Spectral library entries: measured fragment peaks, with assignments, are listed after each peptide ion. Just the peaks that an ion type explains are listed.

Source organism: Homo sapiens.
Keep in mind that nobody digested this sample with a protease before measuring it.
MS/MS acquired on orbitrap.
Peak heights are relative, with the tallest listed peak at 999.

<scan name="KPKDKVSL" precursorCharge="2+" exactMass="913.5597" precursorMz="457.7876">
<m_z>70.066 72.081 84.081 86.097 101.108 132.102 201.123 219.134 226.155 339.718 383.729 446.300 448.777 469.278 561.325 568.345 678.432 689.422 696.441 768.468 783.472 786.470 914.566</m_z>
<relInt>46 48 238 189 14 56 48 92 32 15 15 14 42 22 24 35 20 39 51 10 55 189 999</relInt>
<ion>"imm. P" "imm. V" "imm. K-NH3" "imm. L/I" "a1" "y1" "y2-H2O" "y2" "b2" "b6-H2O++" "b7-NH3++" "y4" "precursor-H2O++" "b4" "y5" "internal PKDKV" "b6-H2O" "y6" "b6" "y7-H2O" "b7" "y7" "precursor"</ion>
</scan>
Confidence in the match: 0.98

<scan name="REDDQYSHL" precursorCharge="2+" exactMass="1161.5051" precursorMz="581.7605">
<m_z>84.045 86.097 102.055 110.072 136.076 197.103 225.098 251.150 269.161 338.182 356.192 401.178 572.755 573.246 629.302 630.292 644.264 647.313 779.335 807.326 866.362 876.349 894.358 1003.422 1013.406 1031.414 1162.512</m_z>
<relInt>13 40 14 407 77 15 14 19 112 12 32 22 30 36 11 11 56 12 35 103 58 142 305 151 108 250 999</relInt>
<ion>"imm. E-H2O" "imm. L/I" "imm. E" "imm. H" "imm. Y" "internal SH-CO" "internal SH" "y2-H2O" "y2" "y3-H2O" "y3" "b3" "precursor-H2O++" "precursor-NH3++" "y5-H2O" "y5-NH3" "b5" "y5" "a6" "b6" "a7" "b7-H2O" "b7" "a8" "b8-H2O" "b8" "precursor"</ion>
</scan>
Confidence in the match: 0.99